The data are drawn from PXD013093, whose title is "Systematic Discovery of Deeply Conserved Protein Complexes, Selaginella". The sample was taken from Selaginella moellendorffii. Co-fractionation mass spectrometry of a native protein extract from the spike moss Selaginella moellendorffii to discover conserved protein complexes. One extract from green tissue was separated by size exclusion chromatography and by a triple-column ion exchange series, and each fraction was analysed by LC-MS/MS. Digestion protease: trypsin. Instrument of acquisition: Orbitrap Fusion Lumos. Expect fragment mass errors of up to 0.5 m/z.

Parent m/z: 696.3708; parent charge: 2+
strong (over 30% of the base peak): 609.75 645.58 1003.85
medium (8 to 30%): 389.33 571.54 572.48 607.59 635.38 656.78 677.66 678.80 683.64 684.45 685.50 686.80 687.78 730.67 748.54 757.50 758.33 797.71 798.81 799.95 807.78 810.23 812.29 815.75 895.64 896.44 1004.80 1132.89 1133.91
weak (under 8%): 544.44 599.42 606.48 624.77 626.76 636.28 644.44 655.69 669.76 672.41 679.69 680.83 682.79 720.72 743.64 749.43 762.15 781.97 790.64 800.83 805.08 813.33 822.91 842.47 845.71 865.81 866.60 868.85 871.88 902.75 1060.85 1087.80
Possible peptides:
- MQEPVSLTFALR (90%)
Modifications: none | Molecular formula: C62H102N16O18S | Monoisotopic mass: 1390.7279 Da | Explained intensity: 25% | Bonds covered: 5 of 11 | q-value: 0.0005 | Observed mass: 1390.727 Da | Residues whose order the peaks leave open: M1-Q2, P4-V5, T8-R12
Interpreted peaks:
- y5, 607.59
- y6, 720.72
- y7, 807.78
- y9, 1003.85
- y10, 1132.89
- b3, 389.33
- b6, 672.41
- y7-NH3, 790.64
- b10-NH3, 1087.80
- precursor-H2O^2, 687.78
- y9 13C, 1004.80
- y10 13C, 1133.91